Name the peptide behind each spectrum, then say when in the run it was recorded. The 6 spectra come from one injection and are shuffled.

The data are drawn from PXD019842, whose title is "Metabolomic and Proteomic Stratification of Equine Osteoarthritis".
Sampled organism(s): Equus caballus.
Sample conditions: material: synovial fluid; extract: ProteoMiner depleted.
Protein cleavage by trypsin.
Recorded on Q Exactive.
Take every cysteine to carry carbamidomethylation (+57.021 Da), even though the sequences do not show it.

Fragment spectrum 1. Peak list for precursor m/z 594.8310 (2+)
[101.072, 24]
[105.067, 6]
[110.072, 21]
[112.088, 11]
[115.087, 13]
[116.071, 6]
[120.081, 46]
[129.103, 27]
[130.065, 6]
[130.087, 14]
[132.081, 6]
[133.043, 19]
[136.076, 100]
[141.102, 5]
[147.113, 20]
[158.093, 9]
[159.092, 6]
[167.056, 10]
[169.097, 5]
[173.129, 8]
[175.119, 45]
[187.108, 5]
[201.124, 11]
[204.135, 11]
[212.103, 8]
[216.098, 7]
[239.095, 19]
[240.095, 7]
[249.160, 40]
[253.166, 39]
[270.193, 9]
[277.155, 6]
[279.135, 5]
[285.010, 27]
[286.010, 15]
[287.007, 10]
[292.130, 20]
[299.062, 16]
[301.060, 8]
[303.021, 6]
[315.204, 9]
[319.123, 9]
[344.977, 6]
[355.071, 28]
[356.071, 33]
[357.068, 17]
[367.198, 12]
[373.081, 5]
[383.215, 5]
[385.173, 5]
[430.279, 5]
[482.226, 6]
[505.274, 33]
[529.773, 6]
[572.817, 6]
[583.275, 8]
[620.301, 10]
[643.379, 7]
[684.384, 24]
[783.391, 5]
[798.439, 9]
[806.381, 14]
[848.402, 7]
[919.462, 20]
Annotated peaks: 175.12 = y_1, 253.17 = b_2-17, 505.27 = y_4, 101.07 = Q immonium, 684.38 = b_5, 919.46 = y_7, 806.38 = y_6, 112.09 = R-17 immonium, 620.30 = y_5, 270.19 = b_2, 158.09 = y_1-17, 529.77 = y_8-17^2+, 159.09 = W immonium
Top candidate: LRIWDTTQR (prob. 0.99)
Eluted at 40.1 min

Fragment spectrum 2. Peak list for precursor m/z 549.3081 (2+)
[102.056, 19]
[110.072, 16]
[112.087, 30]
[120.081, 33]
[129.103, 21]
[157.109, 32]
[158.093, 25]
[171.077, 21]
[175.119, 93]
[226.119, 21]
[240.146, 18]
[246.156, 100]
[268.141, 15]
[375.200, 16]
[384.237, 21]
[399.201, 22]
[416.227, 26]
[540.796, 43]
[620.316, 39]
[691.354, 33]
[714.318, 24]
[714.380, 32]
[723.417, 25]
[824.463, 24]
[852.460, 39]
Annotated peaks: 246.16 = y_2, 175.12 = y_1, 540.80 = prec-17^2+, 852.46 = b_7, 714.38 = y_6, 157.11 = y_1-18, 112.09 = R-17 immonium, 723.42 = b_6, 158.09 = y_1-17, 824.46 = a_7, 384.24 = b_3, 102.06 = E immonium, 375.20 = y_3, 268.14 = b_2-17
Top candidate: RQVPIEEAR (prob. 0.99)
Eluted at 24.0 min

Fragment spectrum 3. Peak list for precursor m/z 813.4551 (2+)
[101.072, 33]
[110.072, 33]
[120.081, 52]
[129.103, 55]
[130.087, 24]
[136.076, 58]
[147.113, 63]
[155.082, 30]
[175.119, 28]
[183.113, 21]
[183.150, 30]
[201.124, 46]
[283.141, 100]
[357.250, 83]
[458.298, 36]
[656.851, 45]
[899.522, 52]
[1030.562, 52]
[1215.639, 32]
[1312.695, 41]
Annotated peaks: 283.14 = internal PGQ, 357.25 = y_3, 147.11 = y_1, 129.10 = y_1-18, 899.52 = y_9, 1030.56 = y_10, 201.12 = b_2, 656.85 = y_13^2+, 1312.70 = y_13, 458.30 = y_4, 101.07 = Q immonium, 1215.64 = y_12, 155.08 = internal PG, 130.09 = y_1-17, 183.11 = b_2-18
Top candidate: ISLPGQMSGPSITPLK (prob. 0.99)
Eluted at 57.3 min

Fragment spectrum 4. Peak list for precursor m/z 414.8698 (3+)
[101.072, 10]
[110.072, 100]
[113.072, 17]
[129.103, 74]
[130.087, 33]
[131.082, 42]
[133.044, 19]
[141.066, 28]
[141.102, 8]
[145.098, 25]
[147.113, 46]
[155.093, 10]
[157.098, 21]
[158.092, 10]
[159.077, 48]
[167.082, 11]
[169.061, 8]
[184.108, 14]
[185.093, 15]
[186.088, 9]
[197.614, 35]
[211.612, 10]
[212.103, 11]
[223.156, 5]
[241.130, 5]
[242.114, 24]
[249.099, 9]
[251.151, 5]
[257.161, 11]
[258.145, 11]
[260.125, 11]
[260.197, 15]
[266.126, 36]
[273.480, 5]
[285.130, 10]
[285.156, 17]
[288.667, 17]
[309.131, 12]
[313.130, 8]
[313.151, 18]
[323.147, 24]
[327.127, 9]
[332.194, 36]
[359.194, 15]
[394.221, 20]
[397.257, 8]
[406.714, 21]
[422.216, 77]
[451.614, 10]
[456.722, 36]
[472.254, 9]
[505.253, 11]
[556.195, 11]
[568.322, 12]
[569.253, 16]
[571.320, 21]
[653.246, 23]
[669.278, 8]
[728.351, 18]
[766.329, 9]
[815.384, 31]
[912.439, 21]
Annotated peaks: 110.07 = H immonium, 422.22 = internal GNHI, 129.10 = y_1-18, 159.08 = b_2, 147.11 = y_1, 131.08 = a_2, 456.72 = y_8^2+, 130.09 = y_1-17, 815.38 = y_7, 141.07 = b_2-18, 242.11 = b_3-18, 653.25 = internal PSCGNH, 912.44 = y_8, 133.04 = C(cam) immonium, 728.35 = y_6, 313.15 = b_4-18, 260.20 = y_2, 568.32 = y_5, 309.13 = internal GNH, 260.13 = b_3, 397.26 = y_3
Top candidate: TGTAPSCGNHIK (prob. 0.99)
Eluted at 17.7 min

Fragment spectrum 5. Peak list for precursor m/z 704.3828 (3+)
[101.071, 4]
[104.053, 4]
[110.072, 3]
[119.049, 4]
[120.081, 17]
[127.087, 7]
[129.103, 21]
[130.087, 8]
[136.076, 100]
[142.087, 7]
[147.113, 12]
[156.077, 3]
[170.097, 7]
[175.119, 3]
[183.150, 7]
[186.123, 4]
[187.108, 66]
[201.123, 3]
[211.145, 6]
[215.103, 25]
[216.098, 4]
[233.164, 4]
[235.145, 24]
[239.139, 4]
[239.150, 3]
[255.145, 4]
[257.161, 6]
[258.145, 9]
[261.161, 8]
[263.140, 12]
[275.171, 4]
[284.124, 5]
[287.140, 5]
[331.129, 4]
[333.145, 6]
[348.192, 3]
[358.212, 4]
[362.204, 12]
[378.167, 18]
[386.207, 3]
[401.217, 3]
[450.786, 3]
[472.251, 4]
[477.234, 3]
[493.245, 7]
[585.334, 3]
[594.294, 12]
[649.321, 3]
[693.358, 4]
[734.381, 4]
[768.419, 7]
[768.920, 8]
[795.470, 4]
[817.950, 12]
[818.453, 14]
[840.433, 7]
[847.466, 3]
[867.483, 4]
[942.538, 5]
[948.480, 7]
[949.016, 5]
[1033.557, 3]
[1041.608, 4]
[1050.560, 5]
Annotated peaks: 136.08 = Y immonium, 187.11 = a_2, 215.10 = b_2, 235.15 = internal VY-28, 129.10 = y_1-18, 378.17 = b_3, 120.08 = F immonium, 818.45 = y_14^2+ M+1, 362.20 = y_3, 817.95 = y_14^2+, 594.29 = y_5, 147.11 = y_1, 263.14 = internal VY, 258.15 = y_2-17, 768.92 = y_13^2+ M+1, 130.09 = y_1-17, 261.16 = internal IF, 840.43 = y_7, 768.42 = y_13^2+, 948.48 = b_8, 493.25 = y_4, 183.15 = internal IP-28, 257.16 = y_2-18, 211.15 = internal IP, 949.02 = y_16^2+, 1050.56 = y_9, 104.05 = M immonium, 472.25 = internal VTDR, 693.36 = y_6, 358.21 = internal PIF, 275.17 = y_2, 233.16 = internal IF-28, 867.48 = y_15^2+, 216.10 = internal SQ, 101.07 = Q immonium, 201.12 = internal VT, 477.23 = b_4, 348.19 = internal FVT
Top candidate: DVYVVTDRIPIFVTMSQK (prob. 0.99)
Eluted at 68.5 min

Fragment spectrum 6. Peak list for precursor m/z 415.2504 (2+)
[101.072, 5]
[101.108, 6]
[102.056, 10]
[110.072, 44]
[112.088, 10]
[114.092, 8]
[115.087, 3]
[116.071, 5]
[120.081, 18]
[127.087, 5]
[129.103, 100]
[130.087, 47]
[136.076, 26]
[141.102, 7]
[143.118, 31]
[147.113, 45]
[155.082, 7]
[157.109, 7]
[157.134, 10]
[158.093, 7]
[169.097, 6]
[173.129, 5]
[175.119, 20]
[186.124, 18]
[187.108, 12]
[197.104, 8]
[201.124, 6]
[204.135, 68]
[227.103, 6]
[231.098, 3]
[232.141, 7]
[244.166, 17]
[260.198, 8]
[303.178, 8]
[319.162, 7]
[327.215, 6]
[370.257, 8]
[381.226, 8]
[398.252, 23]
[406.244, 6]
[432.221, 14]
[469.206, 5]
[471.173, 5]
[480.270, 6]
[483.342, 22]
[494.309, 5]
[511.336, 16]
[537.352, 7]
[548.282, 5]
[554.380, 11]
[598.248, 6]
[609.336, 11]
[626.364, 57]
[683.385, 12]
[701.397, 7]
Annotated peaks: 129.10 = y_1-18, 204.14 = y_2, 626.36 = b_6, 130.09 = y_1-17, 147.11 = y_1, 398.25 = b_4, 483.34 = a_5, 186.12 = y_2-18, 511.34 = b_5, 187.11 = y_2-17, 683.39 = b_7, 609.34 = b_6-17, 112.09 = R-17 immonium, 370.26 = a_4, 381.23 = b_4-17, 197.10 = b_2-17, 319.16 = y_3, 101.11 = K immonium, 327.22 = b_3, 406.24 = prec-18^2+, 494.31 = b_5-17
Top candidate: RGLALDGK (prob. 0.98)
Eluted at 25.4 min